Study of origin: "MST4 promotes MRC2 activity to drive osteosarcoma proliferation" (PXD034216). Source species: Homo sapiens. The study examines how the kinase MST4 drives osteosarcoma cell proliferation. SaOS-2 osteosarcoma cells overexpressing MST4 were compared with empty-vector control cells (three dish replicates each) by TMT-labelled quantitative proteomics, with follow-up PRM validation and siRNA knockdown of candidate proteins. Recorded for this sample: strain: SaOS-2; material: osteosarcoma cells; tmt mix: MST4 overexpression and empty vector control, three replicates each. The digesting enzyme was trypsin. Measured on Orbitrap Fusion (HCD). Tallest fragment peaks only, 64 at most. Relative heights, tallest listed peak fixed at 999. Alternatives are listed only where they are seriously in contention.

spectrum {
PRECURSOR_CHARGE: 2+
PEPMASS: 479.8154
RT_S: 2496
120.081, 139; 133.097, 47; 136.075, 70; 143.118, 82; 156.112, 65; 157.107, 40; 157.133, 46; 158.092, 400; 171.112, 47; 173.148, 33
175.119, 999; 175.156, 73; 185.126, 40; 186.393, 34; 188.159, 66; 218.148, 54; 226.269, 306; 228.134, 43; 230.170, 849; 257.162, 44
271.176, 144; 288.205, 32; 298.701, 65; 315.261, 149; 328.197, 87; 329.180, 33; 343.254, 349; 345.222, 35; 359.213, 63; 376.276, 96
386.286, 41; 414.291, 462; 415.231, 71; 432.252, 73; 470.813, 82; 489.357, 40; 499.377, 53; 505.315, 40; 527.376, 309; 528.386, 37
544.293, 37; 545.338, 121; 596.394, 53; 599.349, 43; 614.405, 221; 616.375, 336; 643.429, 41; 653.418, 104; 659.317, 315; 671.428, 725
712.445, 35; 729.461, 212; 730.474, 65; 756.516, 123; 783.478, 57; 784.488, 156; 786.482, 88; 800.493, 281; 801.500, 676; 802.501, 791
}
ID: (+229.16)-LALSGLR, more likely than not, 80%; or (+229.16)-LAISGLR, less likely, 15%
What each peak is (first sequence): y(1) at 175.119 | y(2) at 288.205 | y(3) at 345.222 | y(4) at 432.252 | y(5) at 545.338 | y(6) at 616.375 | b(1) at 343.254 | b(2) at 414.291 | b(3) at 527.376 | b(4) at 614.405 | b(5) at 671.428 | y(1)-H2O at 157.107 | y(1)-NH3 at 158.092 | y(2)-NH3 at 271.176 | y(3)-NH3 at 328.197 | y(4)-NH3 at 415.231 | y(6)-NH3 at 599.349 | b(4)-H2O at 596.394 | b(5)-H2O at 653.418 | a(1) at 315.261 | a(3) at 499.377 | a(5) at 643.429 | parent-H2O^2+ at 470.813 | GL-CO internal at 143.118 | AL-CO internal at 157.133 | GL internal at 171.112 | AL internal at 185.126 | ALSG internal at 329.180 | intact tag at 230.170